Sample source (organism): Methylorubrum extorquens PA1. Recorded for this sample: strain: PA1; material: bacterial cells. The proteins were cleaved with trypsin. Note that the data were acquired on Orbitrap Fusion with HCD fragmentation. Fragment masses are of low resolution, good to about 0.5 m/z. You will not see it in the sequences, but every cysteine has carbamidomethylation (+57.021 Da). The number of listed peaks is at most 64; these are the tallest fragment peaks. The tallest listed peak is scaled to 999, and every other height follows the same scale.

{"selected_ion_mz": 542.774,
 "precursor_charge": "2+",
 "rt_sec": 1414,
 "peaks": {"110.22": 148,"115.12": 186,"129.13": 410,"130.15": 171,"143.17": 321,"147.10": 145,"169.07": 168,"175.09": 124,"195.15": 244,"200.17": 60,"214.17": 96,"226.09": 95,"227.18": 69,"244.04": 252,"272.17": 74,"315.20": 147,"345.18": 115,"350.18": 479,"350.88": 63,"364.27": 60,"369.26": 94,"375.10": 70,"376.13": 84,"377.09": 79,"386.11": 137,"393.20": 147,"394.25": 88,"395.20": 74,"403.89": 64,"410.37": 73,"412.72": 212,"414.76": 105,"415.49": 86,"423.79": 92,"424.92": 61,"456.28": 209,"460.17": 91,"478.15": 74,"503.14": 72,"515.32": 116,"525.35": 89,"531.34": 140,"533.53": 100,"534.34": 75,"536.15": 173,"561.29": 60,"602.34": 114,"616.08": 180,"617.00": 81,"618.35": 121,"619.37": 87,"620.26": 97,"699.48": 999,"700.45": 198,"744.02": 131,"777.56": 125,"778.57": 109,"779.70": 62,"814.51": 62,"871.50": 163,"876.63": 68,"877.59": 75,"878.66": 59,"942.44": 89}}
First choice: AAAGDPAADVAR (firm)
Modifications: none | Molecular formula: C44H73N15O17 | Monoisotopic mass: 1083.5309 Da | Intensity explained: 37% | From protein: Putative phosphotransferase (TK0001_4221, A0A2N9AU37) | Protein positions: 191-202 | Species: Methylorubrum extorquens | Order taken from the database: V10-A11
Peaks accounted for: a2 (115.12), b2 (143.17), y1 (175.09), b3 (214.17), y3 (345.18), y7++ (350.18), b5 (386.11), y4 (460.17), y5 (531.34), y6 (602.34), y7 (699.48), y7 iso1 (700.45), y8 (814.51), y9 (871.50), y10 (942.44)